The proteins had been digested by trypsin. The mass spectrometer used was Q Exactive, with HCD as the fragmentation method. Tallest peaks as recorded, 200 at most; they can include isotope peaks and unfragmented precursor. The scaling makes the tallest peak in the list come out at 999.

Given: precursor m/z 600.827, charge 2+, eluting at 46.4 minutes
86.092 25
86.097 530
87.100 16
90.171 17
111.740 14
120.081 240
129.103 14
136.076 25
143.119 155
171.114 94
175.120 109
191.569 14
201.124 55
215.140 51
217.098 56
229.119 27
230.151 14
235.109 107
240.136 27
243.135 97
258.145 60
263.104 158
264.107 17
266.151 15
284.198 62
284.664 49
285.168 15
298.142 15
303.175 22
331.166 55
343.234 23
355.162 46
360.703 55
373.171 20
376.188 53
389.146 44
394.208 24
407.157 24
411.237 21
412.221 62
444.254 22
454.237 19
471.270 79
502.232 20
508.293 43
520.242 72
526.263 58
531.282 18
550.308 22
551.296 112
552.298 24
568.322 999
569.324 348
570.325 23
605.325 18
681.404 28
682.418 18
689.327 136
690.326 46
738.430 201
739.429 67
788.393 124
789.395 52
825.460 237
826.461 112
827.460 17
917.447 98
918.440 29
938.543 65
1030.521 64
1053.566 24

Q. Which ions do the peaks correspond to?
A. 175.12 = y1 +R | 303.18 = y2 +Q | 471.27 = y4 +PA | 568.32 = y5 +P | 284.66 = y5^2+ | 681.40 = y6 +I | 738.43 = y7 +G | 825.46 = y8 +S | 938.54 = y9 +L | 1053.57 = y10 +D | 263.10 = b2 +FD | 376.19 = b3 +L | 520.24 = b5 +SG | 285.17 = y2-H2O | 454.24 = y4-NH3 | 551.30 = y5-NH3 | 502.23 = b5-H2O | 235.11 = a2 | 143.12 = internal GI-CO | 171.11 = internal GI | 201.12 = internal LS | 229.12 = internal DL | 240.14 = internal LSG-H2O | 258.15 = internal LSG | 266.15 = internal PPA | 373.17 = internal DLSG | 394.21 = internal PPAQ | 86.10 = immonium L/I | 120.08 = immonium F | 87.10 = immonium L/I 13C | 264.11 = b2 13C | 552.30 = y5-NH3 13C | 569.32 = y5 13C | 570.33 = y5 13C2 | 739.43 = y7 13C | 826.46 = y8 13C | 827.46 = y8 13C2

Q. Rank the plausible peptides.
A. FDLSGIPPAQR
Confidence: secure

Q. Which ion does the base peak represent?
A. That's y5 at m/z 568.322, in other words the last 5 residues (PPAQR), charge 1+.

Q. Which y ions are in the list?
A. y1, y2, y4, y5, y6, y7, y8, y9 and y10.